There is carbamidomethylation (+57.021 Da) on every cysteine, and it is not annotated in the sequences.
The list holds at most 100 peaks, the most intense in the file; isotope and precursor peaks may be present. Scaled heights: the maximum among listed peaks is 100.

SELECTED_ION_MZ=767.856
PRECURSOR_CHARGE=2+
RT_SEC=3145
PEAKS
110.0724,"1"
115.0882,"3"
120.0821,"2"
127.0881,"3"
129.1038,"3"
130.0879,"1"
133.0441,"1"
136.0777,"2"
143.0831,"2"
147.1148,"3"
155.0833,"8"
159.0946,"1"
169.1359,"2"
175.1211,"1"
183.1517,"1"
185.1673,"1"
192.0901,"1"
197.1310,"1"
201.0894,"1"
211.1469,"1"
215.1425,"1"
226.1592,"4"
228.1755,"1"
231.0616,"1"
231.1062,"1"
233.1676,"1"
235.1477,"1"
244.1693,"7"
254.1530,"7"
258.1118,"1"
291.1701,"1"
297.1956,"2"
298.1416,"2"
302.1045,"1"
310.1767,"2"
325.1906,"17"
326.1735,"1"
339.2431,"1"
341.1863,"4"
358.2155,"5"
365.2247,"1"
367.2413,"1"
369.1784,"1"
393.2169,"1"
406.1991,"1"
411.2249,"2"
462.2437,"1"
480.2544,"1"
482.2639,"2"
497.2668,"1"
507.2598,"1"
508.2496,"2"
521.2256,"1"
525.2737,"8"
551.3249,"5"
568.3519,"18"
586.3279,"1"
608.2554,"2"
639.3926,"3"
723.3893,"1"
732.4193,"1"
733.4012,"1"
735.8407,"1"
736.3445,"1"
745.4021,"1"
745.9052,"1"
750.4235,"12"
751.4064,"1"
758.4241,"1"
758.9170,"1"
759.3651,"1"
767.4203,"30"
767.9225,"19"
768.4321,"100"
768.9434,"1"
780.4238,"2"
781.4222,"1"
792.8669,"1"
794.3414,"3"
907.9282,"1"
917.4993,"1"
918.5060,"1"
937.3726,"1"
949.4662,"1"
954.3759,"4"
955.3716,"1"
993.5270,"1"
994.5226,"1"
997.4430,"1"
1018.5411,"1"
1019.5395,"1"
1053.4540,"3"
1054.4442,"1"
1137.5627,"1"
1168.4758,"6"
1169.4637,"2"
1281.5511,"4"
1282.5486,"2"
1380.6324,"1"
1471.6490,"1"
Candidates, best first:
- GPVLDVCWSDDGSK (confident, 99%)
Modified residues: only the fixed ones
Monoisotopic mass: 1533.6770 Da
Matched intensity: 17%
Cleavages seen: 11 of 13
Source protein: mRNA export factor RAE1 (RAE1, P78406)
Location: 87-100
Residues the ladder does not order: G1-P2, G12-S13
Peaks accounted for: 155.0833 is b(2) | 254.1530 is b(3) | 1168.4758 is y(10) | 1281.5511 is y(11) | 226.1592 is a(3) | 954.3759 is y(8) | 147.1148 is y(1) | 127.0881 is a(2) | 1053.4540 is y(9) | 794.3414 is y(7) | 129.1038 is y(1)-H2O | 608.2554 is y(6) | 1282.5486 is y(11) iso1 | 482.2639 is b(5) | 159.0946 is Imm-W | 291.1701 is y(3) | 955.3716 is y(8) iso1 | 339.2431 is a(4) | 130.0879 is y(1)-NH3 | 406.1991 is y(4) | 133.0441 is Imm-C(cam) | 521.2256 is y(5) | 367.2413 is b(4) | 1380.6324 is y(12)

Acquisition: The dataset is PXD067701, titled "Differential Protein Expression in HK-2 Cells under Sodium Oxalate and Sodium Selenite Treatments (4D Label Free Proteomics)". Material from Homo sapiens was analysed. Conditions of this sample: strain: HK-2; material: cells; treatment: sodium oxalate. Protein digestion was performed with trypsin. Tandem mass spectra were obtained on Q Exactive by means of HCD fragmentation.